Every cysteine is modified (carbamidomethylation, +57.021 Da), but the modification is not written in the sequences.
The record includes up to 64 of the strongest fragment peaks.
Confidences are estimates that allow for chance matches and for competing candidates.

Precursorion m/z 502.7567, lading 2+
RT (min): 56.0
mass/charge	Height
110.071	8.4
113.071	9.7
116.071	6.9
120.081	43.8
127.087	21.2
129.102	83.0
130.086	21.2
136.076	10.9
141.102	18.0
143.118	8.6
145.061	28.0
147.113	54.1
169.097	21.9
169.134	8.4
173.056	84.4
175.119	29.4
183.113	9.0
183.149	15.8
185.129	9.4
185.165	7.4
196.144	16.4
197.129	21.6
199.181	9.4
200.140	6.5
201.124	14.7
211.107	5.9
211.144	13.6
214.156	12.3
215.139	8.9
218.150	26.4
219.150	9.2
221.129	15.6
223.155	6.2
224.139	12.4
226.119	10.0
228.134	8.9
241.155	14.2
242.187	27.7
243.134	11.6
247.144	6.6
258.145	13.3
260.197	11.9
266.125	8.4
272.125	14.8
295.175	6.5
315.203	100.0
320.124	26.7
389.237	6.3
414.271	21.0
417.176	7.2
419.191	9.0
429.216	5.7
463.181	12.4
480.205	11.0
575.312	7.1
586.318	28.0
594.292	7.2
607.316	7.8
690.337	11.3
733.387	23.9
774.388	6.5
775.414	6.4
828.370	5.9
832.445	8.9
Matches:
- (carb)-EVFGDVPAK, probability 99%
Modified residues: carbamylation on the N-terminus; Calculated monoisotopic mass: 1003.4975 Da; Explained intensity: 60%; Backbone bonds with an ion: 7 of 8; Neutral mass: 1003.499 Da; Residues whose order the peaks leave open: G4-D5
Peaks accounted for: 120.081 [immonium F]; 129.102 [y1-H2O]; 130.086 [y1-NH3]; 141.102 [internal PA-CO]; 145.061 [a1]; 147.113 [y1]; 169.097 [internal PA]; 169.134 [internal VP-CO]; 173.056 [b1]; 197.129 [internal VP]; 200.140 [y2-H2O]; 201.124 [y2-NH3]; 218.150 [y2]; 219.150 [internal VF-CO]; 247.144 [internal VF]; 272.125 [b2]; 315.203 [y3]; 320.124 [internal FGD]; 414.271 [y4]; 419.191 [b3]; 586.318 [y6]; 733.387 [y7]

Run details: Sampled organism(s): Homo sapiens. Recorded for this sample: clinical group: histologically normal; time: fetal; material: placenta; extract: basic reversed-phase peptide fractionation; method: basic reversed-phase fractionation, LTQ Orbitrap Elite; fraction: 24. The protease used was trypsin. Acquired with HCD fragmentation.